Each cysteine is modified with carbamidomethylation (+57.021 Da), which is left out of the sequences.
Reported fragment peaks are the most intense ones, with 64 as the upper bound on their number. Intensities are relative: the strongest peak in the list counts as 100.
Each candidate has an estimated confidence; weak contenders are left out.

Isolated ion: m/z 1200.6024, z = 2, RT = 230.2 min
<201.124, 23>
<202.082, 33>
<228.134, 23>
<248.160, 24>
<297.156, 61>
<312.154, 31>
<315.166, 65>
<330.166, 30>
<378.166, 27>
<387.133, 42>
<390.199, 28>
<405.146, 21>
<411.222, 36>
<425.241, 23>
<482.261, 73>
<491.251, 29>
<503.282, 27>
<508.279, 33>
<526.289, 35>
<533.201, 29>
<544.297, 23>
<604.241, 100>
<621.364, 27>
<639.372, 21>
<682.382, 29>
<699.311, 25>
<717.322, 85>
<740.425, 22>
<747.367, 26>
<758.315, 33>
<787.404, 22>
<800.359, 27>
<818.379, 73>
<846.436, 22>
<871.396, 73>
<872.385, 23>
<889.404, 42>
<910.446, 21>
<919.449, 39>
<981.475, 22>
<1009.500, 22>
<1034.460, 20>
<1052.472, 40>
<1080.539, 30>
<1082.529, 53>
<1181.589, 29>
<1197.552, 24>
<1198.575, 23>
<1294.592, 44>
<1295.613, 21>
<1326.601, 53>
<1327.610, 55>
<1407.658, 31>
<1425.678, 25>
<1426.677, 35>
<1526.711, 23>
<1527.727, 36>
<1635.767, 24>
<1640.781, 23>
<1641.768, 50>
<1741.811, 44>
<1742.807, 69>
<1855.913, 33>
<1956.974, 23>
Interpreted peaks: y4 = 390.199 | y5 +I = 503.282 | b4 = 405.146 | b5 +Q = 533.201 | b6 +A = 604.241 | b7 +L = 717.322 | b8 +T = 818.379 | b9 +A = 889.404 | b10 +Y = 1052.472 | b12 +NQ = 1294.592 | b13 +L = 1407.658 | b15 +LD = 1635.767 | b4-H2O = 387.133 | b7-H2O = 699.311 | b8-H2O = 800.359 | b9-H2O = 871.396 | b9-NH3 = 872.385 | b10-H2O = 1034.460 | internal-INS-H2O = 297.156 | internal-INS = 315.166 | internal-DYV = 378.166 | internal-LDYV = 491.251
Possible peptides:
- DMSAQALTAYNQLLDYVINSLG - 0.90
Modified residues: none; Calculated mass: 2399.1679 Da; Share of listed intensity explained: 41%; Cleavages seen: 12 of 21; Neutral mass: 2399.190 Da
Likely also present: EVTLTLTNTVEDGDEVTVAYTK (2+, m/z 1199.60): y2 = 248.160 | b3 = 330.166 | y3 = 411.222 | y4 = 482.261 | b5 = 544.297 | y6 = 682.382 | y12 = 1326.601 | y13 = 1425.678 | y16 = 1741.811

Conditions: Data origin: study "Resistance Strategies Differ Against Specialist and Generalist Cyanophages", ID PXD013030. Digested with trypsin. Spectra were acquired by HCD fragmentation; the instrument was Q Exactive.